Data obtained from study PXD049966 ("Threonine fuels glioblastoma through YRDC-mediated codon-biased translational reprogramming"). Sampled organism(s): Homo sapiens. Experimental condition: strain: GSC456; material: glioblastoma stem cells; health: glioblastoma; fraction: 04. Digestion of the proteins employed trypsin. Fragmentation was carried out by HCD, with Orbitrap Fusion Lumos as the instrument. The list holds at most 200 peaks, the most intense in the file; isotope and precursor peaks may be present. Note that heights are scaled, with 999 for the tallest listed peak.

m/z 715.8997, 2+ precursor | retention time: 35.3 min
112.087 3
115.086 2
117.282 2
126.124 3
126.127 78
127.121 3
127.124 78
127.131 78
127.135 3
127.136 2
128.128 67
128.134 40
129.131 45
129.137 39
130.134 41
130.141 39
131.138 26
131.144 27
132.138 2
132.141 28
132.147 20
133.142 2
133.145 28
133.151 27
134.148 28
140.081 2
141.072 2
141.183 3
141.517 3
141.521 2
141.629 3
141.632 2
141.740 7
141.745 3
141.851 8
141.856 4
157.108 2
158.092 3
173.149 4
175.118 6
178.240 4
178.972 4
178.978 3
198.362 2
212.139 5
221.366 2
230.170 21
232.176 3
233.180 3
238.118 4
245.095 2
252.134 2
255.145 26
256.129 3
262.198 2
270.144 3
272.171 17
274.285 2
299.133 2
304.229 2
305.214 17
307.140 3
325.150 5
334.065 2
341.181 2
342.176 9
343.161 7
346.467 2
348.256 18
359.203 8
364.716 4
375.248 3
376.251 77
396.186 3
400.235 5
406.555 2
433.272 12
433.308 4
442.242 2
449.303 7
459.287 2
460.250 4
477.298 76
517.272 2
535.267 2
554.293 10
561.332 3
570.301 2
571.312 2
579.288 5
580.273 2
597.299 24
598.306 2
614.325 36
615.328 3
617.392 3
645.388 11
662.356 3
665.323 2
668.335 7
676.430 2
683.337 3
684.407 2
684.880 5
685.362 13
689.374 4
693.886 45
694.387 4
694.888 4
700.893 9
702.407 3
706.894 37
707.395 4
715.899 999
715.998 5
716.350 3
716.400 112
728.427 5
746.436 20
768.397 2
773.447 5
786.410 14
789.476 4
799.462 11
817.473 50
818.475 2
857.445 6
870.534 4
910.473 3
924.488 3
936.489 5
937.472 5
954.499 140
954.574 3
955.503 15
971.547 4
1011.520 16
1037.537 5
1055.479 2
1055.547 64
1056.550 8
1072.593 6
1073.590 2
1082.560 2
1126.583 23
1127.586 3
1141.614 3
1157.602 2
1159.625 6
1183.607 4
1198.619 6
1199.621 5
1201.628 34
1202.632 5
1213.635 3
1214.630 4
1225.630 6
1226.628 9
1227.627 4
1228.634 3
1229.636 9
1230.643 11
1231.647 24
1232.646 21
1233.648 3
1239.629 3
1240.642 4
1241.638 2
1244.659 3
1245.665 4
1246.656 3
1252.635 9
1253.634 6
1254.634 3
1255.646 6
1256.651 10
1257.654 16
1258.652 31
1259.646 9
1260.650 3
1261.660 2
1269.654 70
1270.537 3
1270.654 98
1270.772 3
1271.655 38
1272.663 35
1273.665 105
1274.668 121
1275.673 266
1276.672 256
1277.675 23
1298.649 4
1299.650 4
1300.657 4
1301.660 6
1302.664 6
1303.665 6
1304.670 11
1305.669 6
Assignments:
y1 +R 175.118
y2 +P 272.171
y3 +S 359.203
y4 +T 460.250
y5 +G 517.272
y6 +P 614.325
y7 +A 685.362
y8 +T 786.410
y9 +A 857.445
y10 +P 954.499
y11 +T 1055.547
b1 +(tmtpro)-A 376.251
b2 +T 477.298
b4 +PA 645.388
b5 +T 746.436
b6 +A 817.473
b8 +PG 971.547
b9 +T 1072.593
b10 +S 1159.625
y1-18 157.108
y1-17 158.092
y2-17 255.145
y3-17 342.176
y4-18 442.242
y6-17 597.299
y7-17 668.335
y8-18 768.397
y10-18 936.489
y10-17 937.472
y11-18 1037.537
b2-18 459.287
b5-18 728.427
b6-18 799.462
b10-18 1141.614
a1 348.256
a2 449.303
a4 617.392
a6 789.476
precursor-18^2+ 706.894
precursor^2+ 715.899
int(PGT-18) 238.118
int(TPA-18) 252.134
int(PGT) 256.129
int(TPA) 270.144
int(PATA) 341.181
int(PGTS) 343.161
immonium R-17 112.087
tag ion 305.214
reporter 126.124
reporter 126.127
reporter 127.121
reporter 127.124
reporter 127.131
reporter 127.135
reporter 127.136
reporter 128.128
reporter 128.134
reporter 129.131
reporter 129.137
reporter 130.134
reporter 130.141
reporter 131.138
reporter 131.144
reporter 132.138
reporter 132.141
reporter 132.147
reporter 133.142
reporter 133.145
reporter 133.151
reporter 134.148
y6-17 isotope 598.306
y6 isotope 615.328
precursor-18^2+ isotope 707.395
precursor^2+ isotope 716.400
b6 isotope 818.475
y10 isotope 955.503
y11 isotope 1056.550
b9 isotope 1073.590
Candidate sequences:
1. (tmtpro)-ATPATAPGTSPR, secure, 99%
Modified residues: a TMTpro tag on the N-terminus; Elemental formula: C55[13C]7H104N16[15N]2O20; Theoretical neutral mass: 1429.7850 Da; Precursor mass error: -0.1 ppm; Bonds covered: 11 of 11; Protein match: Arf-GAP with GTPase, ANK repeat and PH domain-containing protein 3 (AGAP3, Q96P47); Residues: 434-445; Organism: Homo sapiens; Neutral mass: 1429.785 Da; Order not fixed by the main ion series: none